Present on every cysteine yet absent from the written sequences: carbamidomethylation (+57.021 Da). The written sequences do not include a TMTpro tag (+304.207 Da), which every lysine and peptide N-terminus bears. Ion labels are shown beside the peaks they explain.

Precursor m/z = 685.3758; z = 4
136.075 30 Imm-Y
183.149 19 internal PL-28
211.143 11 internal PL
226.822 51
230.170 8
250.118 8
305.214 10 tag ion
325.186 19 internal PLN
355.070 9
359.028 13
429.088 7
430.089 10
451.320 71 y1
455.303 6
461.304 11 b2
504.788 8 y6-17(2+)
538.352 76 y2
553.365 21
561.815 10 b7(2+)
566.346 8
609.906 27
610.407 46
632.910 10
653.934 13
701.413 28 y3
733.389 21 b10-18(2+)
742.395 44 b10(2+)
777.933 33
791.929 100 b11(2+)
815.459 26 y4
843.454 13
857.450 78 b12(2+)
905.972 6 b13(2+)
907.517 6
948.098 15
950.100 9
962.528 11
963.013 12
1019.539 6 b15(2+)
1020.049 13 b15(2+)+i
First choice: GVYQVDRYPTVMPLNYSK (0.99)
PTMs: only the fixed ones
Mass error: -0.6 ppm
Share of listed intensity explained: 64%
Cleavages seen: 10 of 17
Measured neutral mass: 2737.474 Da
Order taken from the database: G1-V2, Y3-R7, Y8-T10

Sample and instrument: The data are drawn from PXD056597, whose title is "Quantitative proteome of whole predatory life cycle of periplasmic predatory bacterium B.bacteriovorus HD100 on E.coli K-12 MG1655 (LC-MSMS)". Sample from Bdellovibrio bacteriovorus HD100. Digestion enzyme: trypsin. Data acquired on Orbitrap Fusion Lumos.